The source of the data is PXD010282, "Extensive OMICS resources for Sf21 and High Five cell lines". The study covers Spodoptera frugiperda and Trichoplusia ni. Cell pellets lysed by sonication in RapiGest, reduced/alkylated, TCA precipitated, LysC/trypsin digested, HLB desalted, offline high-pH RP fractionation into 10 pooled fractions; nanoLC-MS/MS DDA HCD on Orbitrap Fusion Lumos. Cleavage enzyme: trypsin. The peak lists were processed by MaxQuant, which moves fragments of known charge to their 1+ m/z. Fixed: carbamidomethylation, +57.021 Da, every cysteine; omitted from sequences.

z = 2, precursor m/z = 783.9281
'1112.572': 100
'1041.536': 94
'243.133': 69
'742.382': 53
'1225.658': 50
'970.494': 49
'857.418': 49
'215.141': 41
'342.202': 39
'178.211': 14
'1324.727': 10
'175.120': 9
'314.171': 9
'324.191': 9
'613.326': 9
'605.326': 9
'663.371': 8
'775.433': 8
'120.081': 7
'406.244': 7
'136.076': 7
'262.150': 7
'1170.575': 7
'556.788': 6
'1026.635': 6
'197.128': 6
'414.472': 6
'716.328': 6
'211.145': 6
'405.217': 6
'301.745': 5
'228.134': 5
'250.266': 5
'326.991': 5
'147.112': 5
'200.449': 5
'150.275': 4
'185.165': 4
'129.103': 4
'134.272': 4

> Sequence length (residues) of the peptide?
14 residues long.

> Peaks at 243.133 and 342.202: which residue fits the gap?
The spacing comes out at 99.069. That corresponds to valine (V), residue mass 99.068.

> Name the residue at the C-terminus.
Arginine (R)

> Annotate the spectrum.
- 175.12: y1
- 605.33: y5
- 742.38: y6
- 857.42: y7
- 970.49: y8
- 1041.54: y9
- 1112.57: y10
- 556.79: y10(2+)
- 1225.66: y11
- 613.33: y11(2+)
- 1324.73: y12
- 243.13: b2
- 342.20: b3
- 324.19: b3-H2O
- 215.14: a2

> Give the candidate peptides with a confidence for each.
ELVLAALDHTVTER - firm, 99%

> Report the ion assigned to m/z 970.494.
The peak at m/z 970.494 belongs to y8, i.e. the last 8 residues (LDHTVTER), charge 1+.